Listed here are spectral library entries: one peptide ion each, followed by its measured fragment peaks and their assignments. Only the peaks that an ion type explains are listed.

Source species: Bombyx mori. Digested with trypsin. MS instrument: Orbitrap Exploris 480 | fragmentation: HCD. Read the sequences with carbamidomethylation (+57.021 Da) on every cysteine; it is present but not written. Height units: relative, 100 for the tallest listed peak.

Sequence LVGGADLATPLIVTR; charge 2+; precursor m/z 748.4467
175.119 14 y1+
185.165 78 a2+
186.088 10 internal GGA
201.123 6 internal VT
213.160 25 b2+
214.119 5 internal VGG
244.093 5 internal GAD
270.182 6 b3+
276.167 8 y2+
285.156 7 internal VGGA
301.115 24 internal GGAD
375.236 12 y3+
488.319 5 y4+
495.257 5 b6-H2O+
513.268 8 b6+
698.458 75 y6+
799.506 62 y7+
852.533 7 y8-H2O+
870.543 93 y8+
983.629 39 y9+
1098.655 50 y10+
1169.692 14 y11+
1226.717 14 y12+
1265.721 5 y13-H2O+
1283.735 100 y13+
Match confidence: 99%

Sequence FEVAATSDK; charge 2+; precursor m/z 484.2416
102.055 10 immonium E
120.081 100 immonium F
129.103 25 y1-H2O+
130.087 12 y1-NH3+
147.113 18 y1+
249.124 51 a2+
277.119 39 b2+
349.174 12 y3+
450.219 15 y4+
521.258 15 y5+
592.295 30 y6+
691.364 39 y7+
820.408 12 y8+
Match confidence: 99%

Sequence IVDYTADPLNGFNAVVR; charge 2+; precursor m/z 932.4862
175.120 10 y1+
185.165 19 a2+
213.160 11 b2+
251.103 8 internal DY-CO
265.119 4 internal YT
274.188 4 y2+
279.099 5 internal DY
288.120 6 internal TAD
328.188 25 b3+
362.136 7 internal DYT-H2O
380.146 7 internal DYT
451.183 5 internal DYTA
543.808 4 y10++
558.340 3 y5+
762.430 10 y7+
876.472 11 y8+
989.556 4 y9+
1069.587 6 y10-NH3+
1086.609 100 y10+
1184.602 6 y11-NH3+
1201.637 24 y11+
1272.675 20 y12+
1373.723 17 y13+
1536.786 4 y14+
1651.813 10 y15+
Match confidence: 99%

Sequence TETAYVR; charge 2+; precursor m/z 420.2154
102.055 10 immonium E
136.076 28 immonium Y
145.098 5 internal TA-CO
158.095 5 y1-NH3+
173.092 4 internal TA
175.119 35 y1+
203.103 75 a2+
213.088 4 b2-H2O+
231.098 29 b2+
257.161 8 y2-NH3+
274.188 9 y2+
314.135 4 b3-H2O+
336.157 7 internal TAY
437.252 23 y3+
508.290 28 y4+
591.327 3 y5-H2O+
609.337 100 y5+
720.369 10 y6-H2O+
738.380 11 y6+
Match confidence: 99%

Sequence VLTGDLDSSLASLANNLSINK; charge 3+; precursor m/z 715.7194
173.129 34 internal SL-CO
185.165 100 a2+
201.124 36 internal SL
213.161 54 b2+
228.135 20 internal NL
244.131 17 y2-NH3+
261.157 58 y2+
274.104 18 internal TGD
374.241 21 y3+
461.275 45 y4+
688.409 19 y6+
802.444 55 y7+
860.434 16 a9+
870.422 39 b9-H2O+
873.480 89 y8+
888.432 22 b9+
983.507 16 b10-H2O+
986.568 21 y9+
1073.595 53 y10+
1144.637 32 y11+
Match confidence: 99%